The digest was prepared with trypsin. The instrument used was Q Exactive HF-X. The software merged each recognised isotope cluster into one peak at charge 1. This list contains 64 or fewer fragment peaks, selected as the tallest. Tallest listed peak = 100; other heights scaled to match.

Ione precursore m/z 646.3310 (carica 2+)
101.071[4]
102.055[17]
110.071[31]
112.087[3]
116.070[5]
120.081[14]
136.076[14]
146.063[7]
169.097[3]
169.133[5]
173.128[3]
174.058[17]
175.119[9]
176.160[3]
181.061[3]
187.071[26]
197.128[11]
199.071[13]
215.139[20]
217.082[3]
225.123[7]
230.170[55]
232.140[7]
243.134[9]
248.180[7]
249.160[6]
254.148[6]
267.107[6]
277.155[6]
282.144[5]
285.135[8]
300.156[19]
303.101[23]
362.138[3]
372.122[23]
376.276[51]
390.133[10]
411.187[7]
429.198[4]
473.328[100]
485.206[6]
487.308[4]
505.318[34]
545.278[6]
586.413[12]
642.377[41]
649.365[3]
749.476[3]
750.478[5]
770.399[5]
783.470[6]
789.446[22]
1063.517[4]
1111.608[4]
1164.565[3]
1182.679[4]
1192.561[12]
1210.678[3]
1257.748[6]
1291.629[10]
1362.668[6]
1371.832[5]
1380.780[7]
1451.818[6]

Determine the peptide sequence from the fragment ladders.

Precursor: m/z 646.3310; charge: 2+; neutral mass: 1290.647 Da.

y series (read from the C-terminus; start 19.018, water plus a proton):
y1 376.276: +357.258 = K(+229.16)
y2 505.318: +129.042 = E
y3 642.377: +137.059 = H
y4 789.446: +147.069 = F
Difference between MH+ and the last y ion: 502.21 = a stretch of undetermined residues

b series | from N-terminus | start H+ (1.007):
b1 174.058: +173.051 = M with the terminal +42.01
b2 303.101: +129.043 = E
b3 390.133: +87.032 = S

The complement of y 789.446 lies 113.08 from b 390.133: L/I

So the match is (+42.01)-MESIFHEK(+229.16), and its mass works out to 1290.648 Da. Caveat: nothing in these steps tells L from I.

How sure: 0.99
Assignments: tag ion = 230.17, y1+ = 376.28, y3+ = 642.38, y2+ = 505.32, imm H = 110.07, b2+ = 303.10, b3-H2O+ = 372.12, y4+ = 789.45, imm E = 102.06, b1+ = 174.06, imm F = 120.08, b3+ = 390.13, a1+ = 146.06, b4-H2O+ = 485.21, y2-H2O+ = 487.31, a3+ = 362.14